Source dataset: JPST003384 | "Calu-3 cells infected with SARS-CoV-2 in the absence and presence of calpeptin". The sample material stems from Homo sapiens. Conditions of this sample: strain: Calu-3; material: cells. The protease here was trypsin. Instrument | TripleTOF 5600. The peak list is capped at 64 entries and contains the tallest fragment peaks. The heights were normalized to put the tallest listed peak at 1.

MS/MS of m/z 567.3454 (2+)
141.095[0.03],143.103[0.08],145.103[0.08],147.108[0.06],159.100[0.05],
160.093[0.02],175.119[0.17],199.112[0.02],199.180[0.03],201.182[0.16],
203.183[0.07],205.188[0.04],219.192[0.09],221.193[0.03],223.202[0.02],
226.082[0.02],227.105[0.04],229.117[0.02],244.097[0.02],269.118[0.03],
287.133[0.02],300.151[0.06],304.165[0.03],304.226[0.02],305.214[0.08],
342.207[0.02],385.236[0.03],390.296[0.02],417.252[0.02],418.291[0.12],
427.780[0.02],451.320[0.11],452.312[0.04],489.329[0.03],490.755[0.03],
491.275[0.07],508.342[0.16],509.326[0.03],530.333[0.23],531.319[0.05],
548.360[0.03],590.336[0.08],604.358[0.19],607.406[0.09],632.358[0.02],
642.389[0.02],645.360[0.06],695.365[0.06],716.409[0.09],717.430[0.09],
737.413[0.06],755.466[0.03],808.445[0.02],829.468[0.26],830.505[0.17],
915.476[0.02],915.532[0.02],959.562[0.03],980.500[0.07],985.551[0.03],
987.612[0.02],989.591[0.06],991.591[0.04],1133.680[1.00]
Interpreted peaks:
- 175.119: y1
- 304.165: y2
- 417.252: y3
- 530.333: y4
- 645.360: y5
- 418.291: b1
- 489.329: b2
- 604.358: b3
- 959.562: b6
- 287.133: y2-17
- 390.296: a1
- 1133.680: precursor
- 305.214: tag ion
Leading candidate: [iTRAQ8plex]-LADLIER - 95%
Mods: an iTRAQ 8-plex tag on the N-terminus
Molecular formula: C43[13C]7H88N13[15N]O15
Error: +0.3 ppm
Neutral mass: 1132.676 Da
Residues the ladder does not order: none